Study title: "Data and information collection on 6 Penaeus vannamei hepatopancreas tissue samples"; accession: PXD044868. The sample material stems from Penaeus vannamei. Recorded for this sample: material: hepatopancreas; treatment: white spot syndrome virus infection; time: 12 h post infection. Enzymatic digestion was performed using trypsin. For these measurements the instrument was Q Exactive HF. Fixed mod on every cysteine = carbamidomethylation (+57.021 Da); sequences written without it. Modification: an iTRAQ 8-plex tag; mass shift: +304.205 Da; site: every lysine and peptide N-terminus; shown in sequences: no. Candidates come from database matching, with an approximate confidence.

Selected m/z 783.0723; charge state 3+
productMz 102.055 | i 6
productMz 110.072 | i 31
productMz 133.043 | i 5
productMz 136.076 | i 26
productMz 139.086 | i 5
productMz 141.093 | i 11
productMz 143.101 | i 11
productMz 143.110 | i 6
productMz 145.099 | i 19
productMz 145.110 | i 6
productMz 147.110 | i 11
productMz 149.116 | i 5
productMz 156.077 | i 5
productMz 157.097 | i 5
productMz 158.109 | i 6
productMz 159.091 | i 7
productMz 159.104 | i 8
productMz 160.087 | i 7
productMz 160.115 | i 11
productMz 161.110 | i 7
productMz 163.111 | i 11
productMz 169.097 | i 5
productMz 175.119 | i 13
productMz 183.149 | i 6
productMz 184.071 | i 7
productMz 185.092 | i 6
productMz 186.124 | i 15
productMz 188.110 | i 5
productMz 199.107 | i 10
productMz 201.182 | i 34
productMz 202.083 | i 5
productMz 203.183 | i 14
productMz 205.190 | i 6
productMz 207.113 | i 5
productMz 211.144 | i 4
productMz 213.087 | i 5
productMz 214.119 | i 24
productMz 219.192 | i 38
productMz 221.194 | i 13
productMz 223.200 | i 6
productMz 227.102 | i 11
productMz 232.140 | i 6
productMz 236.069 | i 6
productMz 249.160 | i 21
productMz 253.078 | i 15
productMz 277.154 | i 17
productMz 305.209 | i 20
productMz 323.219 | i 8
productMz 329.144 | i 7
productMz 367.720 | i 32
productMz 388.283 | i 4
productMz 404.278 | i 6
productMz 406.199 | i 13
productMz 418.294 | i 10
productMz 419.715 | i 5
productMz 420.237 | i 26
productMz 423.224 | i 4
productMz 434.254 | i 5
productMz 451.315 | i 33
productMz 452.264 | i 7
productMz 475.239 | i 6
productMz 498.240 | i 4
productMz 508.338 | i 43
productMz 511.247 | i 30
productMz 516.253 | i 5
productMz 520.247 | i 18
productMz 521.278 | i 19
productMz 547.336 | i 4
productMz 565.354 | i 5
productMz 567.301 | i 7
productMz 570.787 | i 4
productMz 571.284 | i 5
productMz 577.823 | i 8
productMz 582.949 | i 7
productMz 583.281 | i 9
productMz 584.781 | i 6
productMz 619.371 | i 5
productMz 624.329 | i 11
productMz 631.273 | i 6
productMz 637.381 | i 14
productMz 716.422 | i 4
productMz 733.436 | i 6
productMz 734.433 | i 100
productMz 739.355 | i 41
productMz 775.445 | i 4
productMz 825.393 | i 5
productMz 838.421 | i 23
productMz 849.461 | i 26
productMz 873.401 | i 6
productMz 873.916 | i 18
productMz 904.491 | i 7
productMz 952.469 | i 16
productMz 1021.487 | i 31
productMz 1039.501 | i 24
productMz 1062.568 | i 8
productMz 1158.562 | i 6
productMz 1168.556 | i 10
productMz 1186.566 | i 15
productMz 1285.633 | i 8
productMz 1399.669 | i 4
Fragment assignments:
* 451.32 = y1
* 508.34 = y2
* 637.38 = y3
* 734.43 = y4
* 367.72 = y4++
* 849.46 = y5
* 1062.57 = y7
* 420.24 = b1
* 567.30 = b2
* 624.33 = b3
* 739.36 = b4
* 838.42 = b5
* 952.47 = b6
* 1039.50 = b7
* 1186.57 = b8
* 1285.63 = b9
* 1399.67 = b10
* 619.37 = y3-H2O
* 716.42 = y4-H2O
* 1021.49 = b7-H2O
* 1168.56 = b8-H2O
* 329.14 = int(DVN)
* 102.06 = immonium E
Possible sequences:
  DFGDVNSFVNVDPEGK 99%
PTMs: only the fixed ones
Elemental formula: C90[13C]14H159N25[15N]2O34
Calculated monoisotopic mass: 2346.1953 Da
Precursor error: -0.1 ppm
Matched intensity: 39%
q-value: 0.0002